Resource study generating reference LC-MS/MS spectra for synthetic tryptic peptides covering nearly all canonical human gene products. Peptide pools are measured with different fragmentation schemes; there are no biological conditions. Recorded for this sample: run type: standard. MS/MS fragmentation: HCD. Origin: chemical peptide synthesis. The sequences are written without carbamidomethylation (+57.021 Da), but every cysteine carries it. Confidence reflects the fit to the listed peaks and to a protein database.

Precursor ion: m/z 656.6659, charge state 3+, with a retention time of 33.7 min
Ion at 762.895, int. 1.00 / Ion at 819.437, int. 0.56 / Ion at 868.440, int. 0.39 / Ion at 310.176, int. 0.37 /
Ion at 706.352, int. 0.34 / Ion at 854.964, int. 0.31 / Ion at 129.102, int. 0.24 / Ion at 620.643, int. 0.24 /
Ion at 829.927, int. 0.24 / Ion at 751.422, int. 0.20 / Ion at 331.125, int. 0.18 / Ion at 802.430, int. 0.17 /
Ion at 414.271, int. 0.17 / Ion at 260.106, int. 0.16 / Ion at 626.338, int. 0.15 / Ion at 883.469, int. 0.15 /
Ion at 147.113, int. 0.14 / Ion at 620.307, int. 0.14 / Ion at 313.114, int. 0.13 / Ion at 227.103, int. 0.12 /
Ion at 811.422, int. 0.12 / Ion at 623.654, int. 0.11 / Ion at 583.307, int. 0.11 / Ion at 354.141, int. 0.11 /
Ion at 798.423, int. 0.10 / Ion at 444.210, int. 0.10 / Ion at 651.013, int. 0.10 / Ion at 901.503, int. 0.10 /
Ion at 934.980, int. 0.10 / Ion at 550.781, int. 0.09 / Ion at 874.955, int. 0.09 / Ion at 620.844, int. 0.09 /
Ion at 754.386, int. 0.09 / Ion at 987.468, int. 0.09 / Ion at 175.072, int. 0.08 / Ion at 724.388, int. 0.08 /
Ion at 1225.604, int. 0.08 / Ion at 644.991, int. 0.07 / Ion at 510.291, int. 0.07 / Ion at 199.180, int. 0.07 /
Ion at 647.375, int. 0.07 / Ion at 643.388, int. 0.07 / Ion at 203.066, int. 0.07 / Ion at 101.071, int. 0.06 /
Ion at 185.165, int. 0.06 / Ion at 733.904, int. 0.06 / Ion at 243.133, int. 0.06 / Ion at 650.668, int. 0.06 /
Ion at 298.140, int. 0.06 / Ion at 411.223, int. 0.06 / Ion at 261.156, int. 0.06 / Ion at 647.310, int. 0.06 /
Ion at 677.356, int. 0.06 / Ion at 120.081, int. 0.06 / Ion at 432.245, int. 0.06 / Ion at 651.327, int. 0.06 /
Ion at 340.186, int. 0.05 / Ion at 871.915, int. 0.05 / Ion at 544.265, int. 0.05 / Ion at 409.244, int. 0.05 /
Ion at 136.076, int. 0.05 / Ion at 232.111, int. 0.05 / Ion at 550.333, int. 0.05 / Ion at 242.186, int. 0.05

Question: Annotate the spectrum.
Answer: 101.071 (imm. Q) | 129.102 (y1-18) | 136.076 (imm. Y) | 147.113 (y1) | 175.072 (a2) | 203.066 (b2) | 310.176 (y2) | 313.114 (b3-18) | 331.125 (b3) | 409.244 (y3) | 444.210 (b4) | 544.265 (int. LCRN) | 550.781 (b9(2+)) | 626.338 (y11(2+)) | 650.668 (prec-18(3+)) | 706.352 (y12(2+)) | 724.388 (y6) | 754.386 (y13-17(2+)) | 762.895 (y13(2+)) | 811.422 (y7) | 819.437 (y14(2+)) | 868.440 (y8) | 874.955 (y15-17(2+)) | 883.469 (y15(2+)) | 987.468 (b8)

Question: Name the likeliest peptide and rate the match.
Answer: DSQILCRNLGSSEVVYK (prob. 99%)

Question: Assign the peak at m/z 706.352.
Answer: The annotation at m/z 706.352 is y12(2+), which stands for the last 12 residues (CRNLGSSEVVYK), charge 2+.